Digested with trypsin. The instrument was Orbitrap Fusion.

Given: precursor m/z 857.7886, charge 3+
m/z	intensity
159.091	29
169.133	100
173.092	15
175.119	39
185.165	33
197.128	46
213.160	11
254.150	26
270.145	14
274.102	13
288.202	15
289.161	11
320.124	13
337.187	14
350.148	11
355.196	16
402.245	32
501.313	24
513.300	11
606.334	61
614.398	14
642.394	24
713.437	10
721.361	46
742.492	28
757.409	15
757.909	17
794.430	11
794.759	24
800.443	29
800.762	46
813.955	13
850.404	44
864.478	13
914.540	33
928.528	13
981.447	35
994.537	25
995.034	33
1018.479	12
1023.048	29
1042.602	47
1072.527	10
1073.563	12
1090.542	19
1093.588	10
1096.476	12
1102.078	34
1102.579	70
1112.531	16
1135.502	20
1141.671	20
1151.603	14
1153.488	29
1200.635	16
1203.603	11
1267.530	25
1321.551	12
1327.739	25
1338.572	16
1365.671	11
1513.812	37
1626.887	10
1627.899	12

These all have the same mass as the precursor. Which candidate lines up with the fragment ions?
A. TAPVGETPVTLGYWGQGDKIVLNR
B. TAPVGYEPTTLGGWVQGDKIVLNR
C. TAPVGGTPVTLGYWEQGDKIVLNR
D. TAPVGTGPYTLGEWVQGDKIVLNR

TAPVGTGPYTLGEWVQGDKIVLNR, candidate D. Match counts for b and y ions: 13 for A, 15 for B, 14 for C and 22 for D.

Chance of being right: 99%
Fragment annotation:
  175.119 y1
  289.161 y2
  402.245 y3
  501.313 y4
  614.398 y5
  742.492 y6
  914.540 y8
  1042.602 y9
  1141.671 y10
  1327.739 y11
  1513.812 y13
  757.409 y13 2+
  1626.887 y14
  813.955 y14 2+
  864.478 y15 2+
  994.537 y17 2+
  1023.048 y18 2+
  1073.563 y19 2+
  1102.078 y20 2+
  1151.603 y21 2+
  173.092 b2
  270.145 b3
  254.150 internal-PVG
  355.196 internal-PVGT
  159.091 immonium W
  757.909 y13 2+ 13C
  995.034 y17 2+ 13C
  1102.579 y20 2+ 13C
  1627.899 y14 13C
Probable co-eluting peptide: VIDGFMAQTGDVANGDMEDGFNIR, charge 3, m/z 858.05; its peaks: b2 213.160, y2 288.202, y5 606.334, y6 721.361, y7 850.404, y8 981.447, y9 1096.476, b11 1135.502, y10 1153.488, y11 1267.530, y12 1338.572